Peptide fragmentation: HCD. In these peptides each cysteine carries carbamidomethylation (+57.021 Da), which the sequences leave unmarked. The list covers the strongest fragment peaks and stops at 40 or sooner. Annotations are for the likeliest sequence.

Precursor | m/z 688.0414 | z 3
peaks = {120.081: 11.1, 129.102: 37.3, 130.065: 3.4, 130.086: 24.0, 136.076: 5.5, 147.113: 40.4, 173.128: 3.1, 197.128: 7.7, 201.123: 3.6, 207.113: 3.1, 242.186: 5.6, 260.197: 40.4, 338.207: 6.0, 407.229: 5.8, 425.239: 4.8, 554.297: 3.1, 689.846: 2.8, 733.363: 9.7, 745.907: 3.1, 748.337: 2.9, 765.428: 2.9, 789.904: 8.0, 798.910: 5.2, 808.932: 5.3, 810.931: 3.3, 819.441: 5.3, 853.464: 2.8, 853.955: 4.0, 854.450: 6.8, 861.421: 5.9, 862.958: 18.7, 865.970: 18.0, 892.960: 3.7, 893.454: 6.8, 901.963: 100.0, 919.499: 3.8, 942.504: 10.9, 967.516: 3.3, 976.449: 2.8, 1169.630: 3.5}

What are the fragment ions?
{"immonium F": 120.08, "y1-H2O": 129.10, "y1-NH3": 130.09, "immonium Y": 136.08, "y1": 147.11, "int. LS-CO": 173.13, "a2": 197.13, "int. LS": 201.12, "b2-H2O": 207.11, "y2-H2O": 242.19, "y2": 260.20, "b3": 338.21, "b4-H2O": 407.23, "b4": 425.24, "b5-H2O": 554.30, "y12^2+": 745.91, "y6": 765.43, "b13^2+": 808.93, "y13-NH3^2+": 810.93, "y13^2+": 819.44, "y14-H2O^2+": 853.96, "y14-NH3^2+": 854.45, "y14^2+": 862.96, "b15-H2O^2+": 892.96, "b15-NH3^2+": 893.45, "b15^2+": 901.96, "y15^2+": 919.50, "b8": 942.50, "b10": 1169.63}

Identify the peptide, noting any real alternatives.
[Gln->pyro-Glu]-QLLSFVRDLNQYRADIK
Estimated confidence: 0.99